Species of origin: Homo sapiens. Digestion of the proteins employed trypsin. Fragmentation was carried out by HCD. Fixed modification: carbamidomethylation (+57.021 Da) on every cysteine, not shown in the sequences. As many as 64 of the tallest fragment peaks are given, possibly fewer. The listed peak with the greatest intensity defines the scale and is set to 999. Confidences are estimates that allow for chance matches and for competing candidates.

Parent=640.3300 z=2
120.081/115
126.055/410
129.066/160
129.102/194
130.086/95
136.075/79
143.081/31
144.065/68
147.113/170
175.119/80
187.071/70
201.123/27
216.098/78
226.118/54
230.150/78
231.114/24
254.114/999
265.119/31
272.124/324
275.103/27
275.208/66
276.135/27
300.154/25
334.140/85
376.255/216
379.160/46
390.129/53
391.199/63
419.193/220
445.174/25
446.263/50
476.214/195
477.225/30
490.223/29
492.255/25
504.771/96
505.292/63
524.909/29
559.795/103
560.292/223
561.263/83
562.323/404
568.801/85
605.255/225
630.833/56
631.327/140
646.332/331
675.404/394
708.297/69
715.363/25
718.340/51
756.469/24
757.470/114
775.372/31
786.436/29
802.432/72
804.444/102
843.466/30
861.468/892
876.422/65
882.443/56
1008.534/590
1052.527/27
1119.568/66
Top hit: [Acetyl]-TQFGEIGETKK
Chance of being right: 0.99
PTMs: acetylation on the N-terminus
Calculated monoisotopic mass: 1278.6456 Da
Precursor mass error: -0.1 ppm
Source protein: Outer dynein arm-docking complex subunit 4 (ODAD4, Q96NG3)
Species: Homo sapiens
Observed mass: 1278.645 Da
Order not fixed by the main ion series: G7-E8
Peak assignments: 147.11 is y1+ +K, 275.21 is y2+ +K, 376.26 is y3+ +T, 562.32 is y5+ +GE, 675.40 is y6+ +I, 804.44 is y7+ +E, 861.47 is y8+ +G, 1008.53 is y9+ +F, 504.77 is y9++, 568.80 is y10++ +Q, 144.07 is b1+ +[Acetyl]-T, 272.12 is b2+ +Q, 419.19 is b3+ +F, 476.21 is b4+ +G, 605.26 is b5+ +E, 718.34 is b6+ +I, 129.10 is y1-H2O+, 130.09 is y1-NH3+, 786.44 is y7-H2O+, 1119.57 is y10-NH3+, 559.80 is y10-H2O++, 560.29 is y10-NH3++, 254.11 is b2-H2O+, 391.20 is a3+, 631.33 is precursor-H2O++, 187.07 is GE internal, 230.15 is TK internal, 276.14 is QF internal, 300.15 is GEI internal, 334.14 is FGE internal, 120.08 is F immonium